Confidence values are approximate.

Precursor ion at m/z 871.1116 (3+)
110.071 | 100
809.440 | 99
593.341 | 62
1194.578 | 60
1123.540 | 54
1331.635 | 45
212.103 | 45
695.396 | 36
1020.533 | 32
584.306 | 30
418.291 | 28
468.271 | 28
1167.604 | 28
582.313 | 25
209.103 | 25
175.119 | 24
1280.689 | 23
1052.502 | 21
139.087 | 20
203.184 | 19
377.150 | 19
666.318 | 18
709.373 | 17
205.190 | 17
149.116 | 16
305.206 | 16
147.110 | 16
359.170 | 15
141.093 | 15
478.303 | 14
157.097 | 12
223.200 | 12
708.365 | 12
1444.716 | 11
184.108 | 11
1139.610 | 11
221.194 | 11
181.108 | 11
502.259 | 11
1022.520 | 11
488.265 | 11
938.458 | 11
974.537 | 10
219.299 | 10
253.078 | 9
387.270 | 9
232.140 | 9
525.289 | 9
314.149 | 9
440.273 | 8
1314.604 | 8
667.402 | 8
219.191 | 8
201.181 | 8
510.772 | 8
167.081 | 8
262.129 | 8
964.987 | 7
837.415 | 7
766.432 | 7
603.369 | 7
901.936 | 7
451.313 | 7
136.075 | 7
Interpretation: [iTRAQ8plex]-YGGINPNFIHAANTEDFLTGR
Est. probability: 99%
PTMs: an iTRAQ 8-plex tag on the N-terminus
Matched intensity: 69%
Bond coverage: 17 of 20
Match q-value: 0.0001
From protein: Xanthine dehydrogenase (C7M84_013571, A0A3R7NW33)
Residues: 452-472
Species: Penaeus vannamei
Measured neutral mass: 2610.313 Da
Peptide ends: one end was not made by the enzyme
Order not shown by the fragments: P6-N7, F17-T19
Assignments:
110.07 Imm-H
809.44 b5
593.34 y5
1194.58 y11
1123.54 y10
1331.64 y12
212.10 NP internal
695.40 b4
1020.53 b7
468.27 b1
1167.60 b8
582.31 b3
209.10 HA internal
175.12 y1
1280.69 b9
1052.50 y9
666.32 y12(2+)
709.37 b10(2+)
359.17 PNF internal
708.37 y6
1444.72 y13
184.11 NP-28 internal
1139.61 a8
181.11 HA-28 internal
938.46 y8
232.14 y2
525.29 b2
440.27 a1
1314.60 y12-17
667.40 a4
837.42 y7
901.94 y16(2+)
136.08 Imm-Y

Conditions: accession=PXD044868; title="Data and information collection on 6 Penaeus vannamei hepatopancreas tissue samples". Organism of origin: Penaeus vannamei. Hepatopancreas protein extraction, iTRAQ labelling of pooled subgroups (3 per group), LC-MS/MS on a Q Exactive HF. Sample conditions: material: hepatopancreas; treatment: white spot syndrome virus infection; time: 12 h post infection. Proteins were subjected to digestion with trypsin. The experiment used Q Exactive HF as its mass spectrometer.